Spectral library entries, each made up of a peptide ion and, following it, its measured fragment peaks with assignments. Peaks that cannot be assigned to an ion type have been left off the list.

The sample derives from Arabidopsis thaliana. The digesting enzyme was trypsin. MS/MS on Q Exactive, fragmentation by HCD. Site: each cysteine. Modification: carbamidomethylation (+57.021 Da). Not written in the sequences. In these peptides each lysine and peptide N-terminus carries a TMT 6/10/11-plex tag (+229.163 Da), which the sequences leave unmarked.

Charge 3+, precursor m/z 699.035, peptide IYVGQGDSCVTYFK
#1 (120.080,15) F immonium
#2 (133.042,28) C(cam) immonium
#3 (136.075,38) Y immonium
#4 (173.055,5) internal-GD
#5 (186.086,15) internal-GQ
#6 (201.123,7) internal-VT
#7 (230.169,62) intact tag
#8 (248.069,5) internal-SC
#9 (315.257,10) a1
#10 (343.252,25) b1
#11 (358.134,6) internal-GQGD
#12 (376.274,70) y1
#13 (478.321,4) a2
#14 (506.315,49) b2
#15 (507.326,11) b2 isotope
#16 (523.342,100) y2
#17 (577.390,8) a3
#18 (605.384,76) b3
#19 (662.404,39) b4
#20 (686.404,54) y3
#21 (762.471,9) a5
#22 (787.451,68) y4
#23 (790.462,37) b5
#24 (847.483,13) b6
#25 (886.521,14) y5
#26 (962.510,34) b7
#27 (1021.554,5) a8
#28 (1031.533,11) b8-H2O
#29 (1049.542,19) b8
#30 (1181.584,7) a9
#31 (1209.575,10) b9
Estimated confidence: very high

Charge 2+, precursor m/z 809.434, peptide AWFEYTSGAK
#1 (120.080,6) F immonium
#2 (136.075,7) Y immonium
#3 (159.091,6) W immonium
#4 (230.169,100) intact tag
#5 (273.211,28) a1
#6 (277.116,3) internal-FE
#7 (301.206,59) b1
#8 (376.274,26) y1
#9 (447.308,6) y2
#10 (459.290,15) a2
#11 (487.285,29) b2
#12 (504.333,15) y3
#13 (591.363,20) y4
#14 (606.358,11) a3
#15 (634.353,19) b3
#16 (692.410,23) y5
#17 (735.398,10) a4
#18 (763.393,35) b4
#19 (800.423,6) p-H2O++
#20 (855.472,25) y6
#21 (898.464,6) a5
#22 (926.461,13) b5
#23 (966.500,3) y7-H2O
#24 (984.515,19) y7
#25 (999.512,3) a6
#26 (1027.503,8) b6
#27 (1086.544,3) a7
#28 (1114.538,5) b7
#29 (1131.581,17) y8
#30 (1171.557,4) b8
#31 (1214.602,3) a9
#32 (1242.603,6) b9
Estimated confidence: very high

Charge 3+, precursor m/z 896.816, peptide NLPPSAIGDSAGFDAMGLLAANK
#1 (120.080,41) F immonium
#2 (230.170,89) intact tag
#3 (344.212,44) b1
#4 (376.275,61) y1
#5 (429.299,22) a2
#6 (457.294,100) b2
#7 (490.319,57) y2
#8 (561.354,70) y3
#9 (615.355,25) y4-NH3
#10 (632.388,73) y4
#11 (633.396,80) b4-H2O
#12 (745.477,58) y5
#13 (809.475,72) b6
#14 (915.577,28) y7
#15 (922.557,48) b7
#16 (1094.580,27) b9
Estimated confidence: very high

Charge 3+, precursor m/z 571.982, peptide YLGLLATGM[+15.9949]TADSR
#1 (136.078,36) Y immonium
#2 (155.084,6) internal-AT-H2O
#3 (158.095,6) y1-NH3
#4 (173.095,5) internal-AT
#5 (175.122,21) y1
#6 (230.173,51) intact tag
#7 (245.128,6) y2-NH3
#8 (262.154,65) y2
#9 (377.183,8) y3
#10 (393.239,7) b1
#11 (448.221,9) y4
#12 (506.324,12) b2
#13 (531.259,5) y5-H2O
#14 (532.247,5) y5-NH3
#15 (549.268,18) y5
#16 (563.350,75) b3
#17 (632.315,5) y6-CH4SO
#18 (648.440,26) a4
#19 (676.433,100) b4
#20 (689.330,26) y7-CH4SO
#21 (690.344,10) y7-CH4SO isotope
#22 (753.333,8) y7
#23 (761.527,5) a5
#24 (789.516,31) b5
#25 (790.378,12) y8-CH4SO
#26 (854.393,6) y8
#27 (860.560,8) b6
#28 (861.415,10) y9-CH4SO
Estimated confidence: very high

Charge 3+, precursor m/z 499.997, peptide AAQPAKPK
#1 (230.171,100) intact tag
#2 (273.213,15) a1
#3 (301.208,29) b1
#4 (344.251,9) a2
#5 (372.245,35) b2
#6 (376.277,14) y1
#7 (415.799,5) y3++
#8 (455.320,5) y2-H2O
#9 (472.311,17) a3
#10 (473.329,97) y2
#11 (494.324,4) p-NH3+++
#12 (513.330,39) b6++
#13 (526.360,14) internal-PAK
#14 (555.360,13) y6-NH3++
#15 (563.873,7) y6++
#16 (599.392,16) y7++
#17 (640.400,4) a5
#18 (668.396,12) b5
#19 (830.590,7) y3
#20 (901.635,5) y4
#21 (998.678,29) y5
#22 (1025.663,3) b6
Estimated confidence: high

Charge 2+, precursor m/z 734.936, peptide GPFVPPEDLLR
#1 (120.083,18) F immonium
#2 (158.096,6) y1-NH3
#3 (175.122,42) y1
#4 (230.174,100) intact tag
#5 (271.184,6) y2-NH3
#6 (287.196,13) b1
#7 (401.294,30) y3
#8 (439.191,11) internal-PPED
#9 (503.327,10) a3
#10 (516.327,5) y4
#11 (531.323,24) b3
#12 (602.399,24) a4
#13 (630.393,40) b4
#14 (724.415,5) y6-H2O
#15 (822.453,10) y7-NH3
#16 (839.476,30) y7
#17 (1068.581,8) b8
#18 (1182.674,11) y10
Estimated confidence: very high